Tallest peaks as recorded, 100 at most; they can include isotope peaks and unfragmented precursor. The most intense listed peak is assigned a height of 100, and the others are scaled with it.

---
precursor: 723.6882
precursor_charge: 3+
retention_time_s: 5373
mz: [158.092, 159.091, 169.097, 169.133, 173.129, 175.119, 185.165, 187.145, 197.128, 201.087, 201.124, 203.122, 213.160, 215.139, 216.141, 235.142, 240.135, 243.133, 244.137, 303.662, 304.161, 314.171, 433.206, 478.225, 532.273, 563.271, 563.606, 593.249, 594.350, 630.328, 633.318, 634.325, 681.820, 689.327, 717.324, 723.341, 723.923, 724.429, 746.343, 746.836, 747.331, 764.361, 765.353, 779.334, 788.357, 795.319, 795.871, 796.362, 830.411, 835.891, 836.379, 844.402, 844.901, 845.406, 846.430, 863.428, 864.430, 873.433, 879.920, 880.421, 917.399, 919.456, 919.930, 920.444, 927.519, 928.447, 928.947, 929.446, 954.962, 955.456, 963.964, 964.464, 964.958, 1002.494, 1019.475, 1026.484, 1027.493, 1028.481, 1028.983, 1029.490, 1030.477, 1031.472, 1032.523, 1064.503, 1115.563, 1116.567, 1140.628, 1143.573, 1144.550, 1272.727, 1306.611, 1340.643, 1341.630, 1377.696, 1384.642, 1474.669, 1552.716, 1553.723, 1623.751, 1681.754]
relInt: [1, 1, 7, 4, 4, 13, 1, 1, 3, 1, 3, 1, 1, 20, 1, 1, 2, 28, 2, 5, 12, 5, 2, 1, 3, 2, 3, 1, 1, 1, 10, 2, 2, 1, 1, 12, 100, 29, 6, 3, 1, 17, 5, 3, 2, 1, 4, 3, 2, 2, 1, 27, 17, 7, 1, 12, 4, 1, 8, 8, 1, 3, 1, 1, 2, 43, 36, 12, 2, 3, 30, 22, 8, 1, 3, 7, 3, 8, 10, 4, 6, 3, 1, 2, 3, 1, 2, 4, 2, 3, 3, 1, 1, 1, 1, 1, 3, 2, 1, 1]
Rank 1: IEAPAPVESNIYVMTVEER and a sodium ion in place of a proton (+21.982 Da), position not fixed by the fragments, probability 90%
Protein's organism: Streptococcus mutans
Observed mass: 2168.043 Da
Identified fragments: 175.119: y1; 304.161: y2; 433.206: y3; 532.273: y4; 633.318: y5; 764.361: y6; 863.428: y7; 1026.484: y8; 1340.643: y11; 746.343: y12²⁺; 795.871: y13²⁺; 844.402: y14²⁺; 879.920: y15²⁺; 928.447: y16²⁺; 963.964: y17²⁺; 1028.481: y18²⁺; 243.133: b2; 314.171: b3; 1030.477: b10; 1143.573: b11; 158.092: y1-NH3; 835.891: y14-NH3²⁺; 919.930: y16-NH3²⁺; 954.962: y17-H2O²⁺; 955.456: y17-NH3²⁺; 1019.475: y18-H2O²⁺; 215.139: a2; 1115.563: a11; 169.097: int(AP); 169.133: int(PV-CO); 173.129: int(TV-CO); 197.128: int(PV); 201.087: int(EA); 201.124: int(TV); 240.135: int(APA); 216.141: a2 M+1; 244.137: b2 M+1; 634.325: y5 M+1; 844.901: y14²⁺ M+1; 845.406: y14²⁺ M+2; 864.430: y7 M+1; 880.421: y15²⁺ M+1; 928.947: y16²⁺ M+1; 929.446: y16²⁺ M+2; 964.464: y17²⁺ M+1; 964.958: y17²⁺ M+2; 1027.493: y8 M+1; 1028.983: y18²⁺ M+1; 1029.490: y18²⁺ M+2; 1031.472: b10 M+1; 1116.567: a11 M+1

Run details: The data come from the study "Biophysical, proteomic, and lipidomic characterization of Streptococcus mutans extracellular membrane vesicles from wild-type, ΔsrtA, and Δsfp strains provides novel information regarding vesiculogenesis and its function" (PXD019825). Material from Streptococcus mutans serotype C was analysed. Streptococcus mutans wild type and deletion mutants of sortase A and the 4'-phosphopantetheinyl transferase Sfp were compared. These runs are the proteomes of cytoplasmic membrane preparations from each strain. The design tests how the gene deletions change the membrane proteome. Sample details: material: cytoplasmic membrane; medium: Terleckyj defined medium; genotype: wild type. Enzyme: trypsin. Instrument = Q Exactive HF.